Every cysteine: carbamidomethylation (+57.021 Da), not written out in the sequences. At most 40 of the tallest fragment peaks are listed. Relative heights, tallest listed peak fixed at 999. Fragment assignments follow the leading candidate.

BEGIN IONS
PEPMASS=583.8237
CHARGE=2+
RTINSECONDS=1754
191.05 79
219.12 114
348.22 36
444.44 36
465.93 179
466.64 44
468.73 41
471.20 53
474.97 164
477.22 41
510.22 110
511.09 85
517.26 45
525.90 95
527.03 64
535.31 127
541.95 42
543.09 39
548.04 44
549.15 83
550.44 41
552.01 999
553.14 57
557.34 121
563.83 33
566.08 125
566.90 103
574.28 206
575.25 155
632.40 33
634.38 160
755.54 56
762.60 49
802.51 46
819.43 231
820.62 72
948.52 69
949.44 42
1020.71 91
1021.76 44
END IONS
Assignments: 535.31 y4, 634.38 y5 +V, 762.60 y6 +K, 819.43 y7 +G, 948.52 y8 +E, 474.97 y8^2, 510.22 y9^2 +A, 219.12 b2 +FA, 348.22 b3 +E, 632.40 b6 +GKV, 1020.71 b9 +M(ox)LQ, 517.26 y4-18, 802.51 y7-17, 465.93 y8-18^2, 191.05 a2, 820.62 y7 13C, 949.44 y8 13C, 1021.76 b9 13C
Best match: FAEGKVM(ox)LQK
Confidence: confident
PTMs: oxidation on M7; Chemical formula: C52H87N13O15S; Calculated mass: 1165.6165 Da; Error: +14.0 ppm; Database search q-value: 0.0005

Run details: Sample conditions: organism: Azotobacter chroococcum; strain: NCIMB 8003; material: cells. The digestion used trypsin. Instrument used: Orbitrap Fusion. Fragmentation used: CID. Fragment tolerance: 0.5 m/z.